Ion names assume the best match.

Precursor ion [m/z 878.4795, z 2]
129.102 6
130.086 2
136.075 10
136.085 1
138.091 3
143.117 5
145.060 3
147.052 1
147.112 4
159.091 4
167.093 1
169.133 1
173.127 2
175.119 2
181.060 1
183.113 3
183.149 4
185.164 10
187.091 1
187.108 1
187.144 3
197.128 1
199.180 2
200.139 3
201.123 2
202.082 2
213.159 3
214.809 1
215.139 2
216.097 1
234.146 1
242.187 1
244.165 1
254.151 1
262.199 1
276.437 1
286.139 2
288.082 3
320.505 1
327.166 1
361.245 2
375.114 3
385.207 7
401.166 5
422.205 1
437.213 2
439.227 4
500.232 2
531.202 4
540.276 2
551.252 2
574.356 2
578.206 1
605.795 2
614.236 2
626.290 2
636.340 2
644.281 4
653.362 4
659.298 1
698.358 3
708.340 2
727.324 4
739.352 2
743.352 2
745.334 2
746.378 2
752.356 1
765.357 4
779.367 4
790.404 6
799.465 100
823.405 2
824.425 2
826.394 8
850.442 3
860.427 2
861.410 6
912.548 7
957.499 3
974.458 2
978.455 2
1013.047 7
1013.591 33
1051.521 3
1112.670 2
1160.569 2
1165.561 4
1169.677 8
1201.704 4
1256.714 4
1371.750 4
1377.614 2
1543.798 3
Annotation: 129.102 y1-H2O; 130.086 y1-NH3; 145.060 internal SG; 147.112 y1; 173.127 internal VT-CO; 183.113 internal VT-H2O; 185.164 a2; 187.144 internal TI-CO; 197.128 internal TI-H2O; 201.123 internal VT; 213.159 b2; 215.139 internal TI; 242.187 y2-H2O; 286.139 internal LD(cam); 288.082 internal D(cam)D; 361.245 y3; 375.114 internal D(cam)DS; 385.207 b3; 401.166 internal LD(cam)D; 439.227 internal PGANV; 500.232 b4; 540.276 internal PGANVT; 574.356 y5; 626.290 b6-H2O; 644.281 b6; 743.352 b7; 799.465 y8; 826.394 b8-H2O; 912.548 y9; 957.499 b9; 1013.591 y10; 1112.670 y11; 1169.677 y12; 1256.714 y13; 1371.750 y14; 1543.798 y15
Candidates: {"VLD(cam)DSGVTIPGANVTLK": "85%", "none of these": "15%"}
Elemental formula: C76H130N20O27; Calculated monoisotopic mass: 1754.9414 Da; Precursor mass error: +1.7 ppm; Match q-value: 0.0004; Organism: Flavobacterium johnsoniae; Observed mass: 1754.944 Da; Order not shown by the fragments: V1-L2, P10-A12, N13-V14, T15-L16

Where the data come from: The sample derives from Flavobacterium johnsoniae. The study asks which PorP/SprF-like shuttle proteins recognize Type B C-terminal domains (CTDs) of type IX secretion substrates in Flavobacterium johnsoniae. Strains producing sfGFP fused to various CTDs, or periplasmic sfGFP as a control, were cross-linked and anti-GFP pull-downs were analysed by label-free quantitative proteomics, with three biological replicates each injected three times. enzyme=trypsin. Data acquired on Q Exactive Plus. Note that fragments of known charge are reported as if singly charged.